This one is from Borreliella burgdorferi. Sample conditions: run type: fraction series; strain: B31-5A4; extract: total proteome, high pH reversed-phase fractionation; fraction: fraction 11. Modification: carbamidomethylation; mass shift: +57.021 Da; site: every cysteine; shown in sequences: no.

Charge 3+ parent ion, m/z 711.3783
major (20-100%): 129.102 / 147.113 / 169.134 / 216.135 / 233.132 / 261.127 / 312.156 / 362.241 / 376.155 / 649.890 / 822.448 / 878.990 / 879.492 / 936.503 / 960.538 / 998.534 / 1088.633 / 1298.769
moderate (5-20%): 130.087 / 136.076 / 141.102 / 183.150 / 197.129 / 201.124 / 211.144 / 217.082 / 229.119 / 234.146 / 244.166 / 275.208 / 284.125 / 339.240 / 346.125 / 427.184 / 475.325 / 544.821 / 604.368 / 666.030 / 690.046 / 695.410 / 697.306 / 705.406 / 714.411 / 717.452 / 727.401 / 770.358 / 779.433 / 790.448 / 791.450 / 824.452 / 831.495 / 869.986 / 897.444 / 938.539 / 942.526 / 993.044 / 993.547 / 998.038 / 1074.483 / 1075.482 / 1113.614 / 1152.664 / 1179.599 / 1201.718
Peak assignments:
y_1: 147.113
y_2: 275.208
y_3: 362.241
y_4: 475.325
y_5: 604.368
y_6: 717.452
y_7: 831.495
y_8: 960.538
y_9: 1088.633
y_9++: 544.821
y_10: 1201.718
y_11: 1298.769
y_11++: 649.890
y_12++: 714.411
y_14++: 822.448
y_15++: 878.990
y_16++: 936.503
y_17++: 993.044
b_2: 261.127
b_3: 376.155
y_1-H2O: 129.102
y_1-NH3: 130.087
y_8-H2O: 942.526
y_12-H2O++: 705.406
y_15-H2O++: 869.986
b_2-CH4SO: 197.129
b_3-CH4SO: 312.156
b_7-CH4SO: 770.358
a_2: 233.132
prec-CH4SO+++: 690.046
int PI-CO: 183.150
int LS: 201.124
int PI: 211.144
int SK: 216.135
int SE: 217.082
int LD: 229.119
int PIK: 339.240
int SEE: 346.125
int PIKENI: 695.410
y_15++ isotope: 879.492
y_17++ isotope: 993.547
Interpretation: M[Oxidation]LDLSEEPIKENIEISKK, probability 0.99
Modifications: oxidation on M1
Monoisotopic mass: 2131.1082 Da
Mass error: +2.3 ppm
Intensity explained: 79%
Precursor neutral mass: 2131.113 Da